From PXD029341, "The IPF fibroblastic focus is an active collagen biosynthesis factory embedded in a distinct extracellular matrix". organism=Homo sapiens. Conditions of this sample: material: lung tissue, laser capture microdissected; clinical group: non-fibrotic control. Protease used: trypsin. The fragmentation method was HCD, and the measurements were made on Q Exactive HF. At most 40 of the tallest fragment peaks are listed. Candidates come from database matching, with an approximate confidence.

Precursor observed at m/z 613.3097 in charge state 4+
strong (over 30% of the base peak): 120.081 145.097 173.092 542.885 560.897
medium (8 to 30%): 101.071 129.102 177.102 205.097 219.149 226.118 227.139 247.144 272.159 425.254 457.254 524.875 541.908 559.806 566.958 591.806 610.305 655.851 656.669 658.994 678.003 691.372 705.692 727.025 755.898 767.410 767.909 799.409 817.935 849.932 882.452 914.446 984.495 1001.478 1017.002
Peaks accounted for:
- F immonium, 120.081
- a2+, 145.097
- b2+, 173.092
- int FG-CO, 177.102
- int FG, 205.097
- int VF-CO, 219.149
- int VF, 247.144
- b3+, 272.159
- y8-CH4SO++, 425.254
- y8++, 457.254
- y11-CH4SO++, 559.806
- y16+++, 566.958
- y11++, 591.806
- y12++, 655.851
- y18+++, 658.994
- y19+++, 678.003
- y13++, 691.372
- b21+++, 727.025
- y14++, 755.898
- y15-CH4SO++, 767.410
- y15-CH4SO++ M+1, 767.909
- y15++, 799.409
- y16-CH4SO++, 817.935
- y16++, 849.932
- y17-CH4SO++, 882.452
- y17++, 914.446
Likeliest peptide: TAVFGFETSEAKGPDGM(ox)ALPRPR
Chance of being right: 99%
Mods: oxidation on M17
Theoretical neutral mass: 2449.2060 Da
Error: +1.5 ppm
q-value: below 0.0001
Organism: Homo sapiens
Measured neutral mass: 2449.210 Da
Order not shown by the fragments: T1-A2, G13-D15, G16-R21, P22-R23